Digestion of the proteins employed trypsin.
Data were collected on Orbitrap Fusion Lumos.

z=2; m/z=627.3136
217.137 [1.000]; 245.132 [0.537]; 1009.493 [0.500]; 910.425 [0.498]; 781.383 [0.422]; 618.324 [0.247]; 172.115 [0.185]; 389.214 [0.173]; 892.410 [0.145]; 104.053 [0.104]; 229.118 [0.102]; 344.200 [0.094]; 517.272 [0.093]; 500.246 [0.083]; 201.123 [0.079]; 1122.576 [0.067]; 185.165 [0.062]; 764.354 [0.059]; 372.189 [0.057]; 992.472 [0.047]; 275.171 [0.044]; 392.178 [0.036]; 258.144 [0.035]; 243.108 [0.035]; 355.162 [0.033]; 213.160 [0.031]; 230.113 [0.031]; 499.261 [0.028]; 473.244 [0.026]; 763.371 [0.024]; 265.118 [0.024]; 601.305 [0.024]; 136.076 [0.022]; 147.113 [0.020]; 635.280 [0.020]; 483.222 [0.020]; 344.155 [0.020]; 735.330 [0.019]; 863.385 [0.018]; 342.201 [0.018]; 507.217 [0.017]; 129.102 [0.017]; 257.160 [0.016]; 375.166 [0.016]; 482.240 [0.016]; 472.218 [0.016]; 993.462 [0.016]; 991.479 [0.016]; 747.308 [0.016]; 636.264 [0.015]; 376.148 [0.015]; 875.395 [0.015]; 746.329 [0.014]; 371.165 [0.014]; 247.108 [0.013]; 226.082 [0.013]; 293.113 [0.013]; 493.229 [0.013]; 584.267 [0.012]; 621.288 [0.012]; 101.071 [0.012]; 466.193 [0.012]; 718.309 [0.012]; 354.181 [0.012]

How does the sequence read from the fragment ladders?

The neutral mass is 1252.613 Da for the 2+ precursor at m/z 627.3136.

y series, read from the C-terminus, beginning at water plus a proton (19.018):
y1 147.113: +128.095 = K
y2 275.171: +128.058 = Q
y3 389.214: +114.043 = N
y4 517.272: +128.058 = Q
y5 618.324: +101.052 = T
y6 781.383: +163.059 = Y
y7 910.425: +129.042 = E
y8 1009.493: +99.068 = V
y9 1122.576: +113.083 = L/I
End of the y ladder to MH+: 131.04 = M

For the b series, read from the N-terminus and start from a proton (1.007):
b2 245.132: +244.125 = possibly F + P, or L/I + M (order not shown)
b3 344.200: +99.068 = V
b4 473.244: +129.044 = E

The peptide that matches is MLVEYTQNQK, with a calculated mass of 1252.612 Da. Caveat: nothing in these steps tells L from I.

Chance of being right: 99%
Ion assignments:
101.071 → imm(Q)
104.053 → imm(M)
129.102 → y(1)-18
136.076 → imm(Y)
147.113 → y(1)
185.165 → internal LV-28
201.123 → internal VE-28
213.160 → internal LV
217.137 → a(2)
229.118 → internal VE
230.113 → internal TQ
243.108 → internal QN
245.132 → b(2)
247.108 → internal YT-18
257.160 → y(2)-18
258.144 → y(2)-17
265.118 → internal YT
275.171 → y(2)
293.113 → internal EY
342.201 → internal LVE
344.155 → internal TQN
344.200 → b(3)
371.165 → internal QNQ
372.189 → y(3)-17
389.214 → y(3)
472.218 → internal TQNQ
473.244 → b(4)
493.229 → internal VEYT
499.261 → y(4)-18
500.246 → y(4)-17
507.217 → internal YTQN
517.272 → y(4)
618.324 → y(5)
763.371 → y(6)-18
764.354 → y(6)-17
781.383 → y(6)
892.410 → y(7)-18
910.425 → y(7)
991.479 → y(8)-18
992.472 → y(8)-17
1009.493 → y(8)
1122.576 → y(9)